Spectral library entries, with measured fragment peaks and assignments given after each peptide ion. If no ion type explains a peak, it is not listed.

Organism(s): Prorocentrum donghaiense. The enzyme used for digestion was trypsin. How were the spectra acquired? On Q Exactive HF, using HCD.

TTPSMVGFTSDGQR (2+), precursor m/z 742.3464
104.053	8.9 immonium M
129.102	7.5 internal VG-CO
157.097	25.6 internal VG
175.107	24.9 a2
185.092	52.4 b2-H2O
199.108	5.0 internal TP
203.102	17.6 b2
298.121	33.9 internal PSM-H2O
316.132	41.0 internal PSM
360.198	40.9 y3
415.200	7.7 internal PSMV
562.263	5.0 y5
663.304	20.4 y6
810.370	9.3 y7
867.394	100.0 y8
966.467	52.6 y9
1097.492	16.3 y10
1184.524	18.1 y11
1281.577	22.7 y12
Conf.: 99%